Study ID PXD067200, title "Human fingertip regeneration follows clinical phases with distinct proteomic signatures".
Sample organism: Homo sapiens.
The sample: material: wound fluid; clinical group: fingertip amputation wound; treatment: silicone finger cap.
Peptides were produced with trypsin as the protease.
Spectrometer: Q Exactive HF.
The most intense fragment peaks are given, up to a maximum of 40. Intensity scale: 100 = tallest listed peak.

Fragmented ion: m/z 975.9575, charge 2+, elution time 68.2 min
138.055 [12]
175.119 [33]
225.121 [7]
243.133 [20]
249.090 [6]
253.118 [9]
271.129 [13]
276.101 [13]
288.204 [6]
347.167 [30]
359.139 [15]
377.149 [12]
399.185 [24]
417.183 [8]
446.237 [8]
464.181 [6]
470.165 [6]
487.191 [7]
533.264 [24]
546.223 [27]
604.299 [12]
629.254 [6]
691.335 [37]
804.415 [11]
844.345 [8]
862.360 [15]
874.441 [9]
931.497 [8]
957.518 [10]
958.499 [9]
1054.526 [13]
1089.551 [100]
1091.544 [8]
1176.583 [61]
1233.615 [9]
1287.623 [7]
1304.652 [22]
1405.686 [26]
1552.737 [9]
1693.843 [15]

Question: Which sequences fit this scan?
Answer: [Acetyl]-DIQM[Oxidation]TQSPSTLSASVGDR
Probability: 0.99

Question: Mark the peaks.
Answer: y1 +R (175.119), y3 +GD (347.167), y4 +V (446.237), y5 +S (533.264), y6 +A (604.299), y7 +S (691.335), y8 +L (804.415), y11 +PST (1089.551), y12 +S (1176.583), y13 +Q (1304.652), y14 +T (1405.686), y15 +M[Oxidation] (1552.737), b2 +[Acetyl]-DI (271.129), b3 +Q (399.185), b4 +M[Oxidation] (546.223), b7 +TQS (862.360), y13-NH3 (1287.623), b2-H2O (253.118), b5-H2O (629.254), b7-H2O (844.345), a2 (243.133), int(M[Oxidation]T) (249.090), int(QM[Oxidation]) (276.101), int(QM[Oxidation]T-H2O) (359.139), int(QM[Oxidation]T) (377.149), int(M[Oxidation]TQS) (464.181)